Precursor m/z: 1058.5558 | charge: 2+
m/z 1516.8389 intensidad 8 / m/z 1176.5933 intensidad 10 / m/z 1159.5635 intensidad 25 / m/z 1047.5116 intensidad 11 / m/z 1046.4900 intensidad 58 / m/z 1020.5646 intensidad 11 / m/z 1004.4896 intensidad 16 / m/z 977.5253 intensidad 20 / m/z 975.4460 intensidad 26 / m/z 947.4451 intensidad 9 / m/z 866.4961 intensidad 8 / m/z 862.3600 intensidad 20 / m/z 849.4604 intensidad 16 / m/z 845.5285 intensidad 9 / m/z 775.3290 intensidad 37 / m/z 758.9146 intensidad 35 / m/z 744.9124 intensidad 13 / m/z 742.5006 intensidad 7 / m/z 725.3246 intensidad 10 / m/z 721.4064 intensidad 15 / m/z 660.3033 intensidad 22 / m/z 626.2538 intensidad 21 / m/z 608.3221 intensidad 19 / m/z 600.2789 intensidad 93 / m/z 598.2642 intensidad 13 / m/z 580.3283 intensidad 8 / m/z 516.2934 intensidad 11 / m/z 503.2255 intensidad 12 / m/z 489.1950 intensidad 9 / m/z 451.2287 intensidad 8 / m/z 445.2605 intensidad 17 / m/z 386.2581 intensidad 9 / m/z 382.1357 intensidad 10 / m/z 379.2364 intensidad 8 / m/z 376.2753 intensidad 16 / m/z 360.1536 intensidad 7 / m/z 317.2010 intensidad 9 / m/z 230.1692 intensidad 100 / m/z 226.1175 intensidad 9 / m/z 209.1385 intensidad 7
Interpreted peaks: intact tag at 230.17 | y5 at 600.28 | b8 at 1046.49 | b5 at 775.33 | b10²⁺ at 758.91 | b7 at 975.45 | b9 at 1159.56 | b4 at 660.30 | b6 at 862.36 | y4 at 503.23 | internal-PQ at 226.12 | a7 at 947.45 | internal-PPQQ at 451.23
Candidate peptides:
1. [TMT6plex]-GEEDDSLAIK[TMT6plex]PPQQM	0.99
Chemical formula: C85[13C]8H152N20[15N]2O31S | Theoretical neutral mass: 2115.0924 Da | Error: +2.2 ppm | Bonds covered: 8 of 14 | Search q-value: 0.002 | Termini: one end was not made by the enzyme | Order not shown by the fragments: G1-D4, P12-M15

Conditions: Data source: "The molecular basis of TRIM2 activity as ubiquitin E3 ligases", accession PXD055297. The study covers Homo sapiens and Mus musculus. The sample: method: TMT isobaric labelling, high pH reversed-phase fractionation, nanoLC-MS/MS DDA; fraction: fraction 7. Enzyme: trypsin. Fragmented using HCD.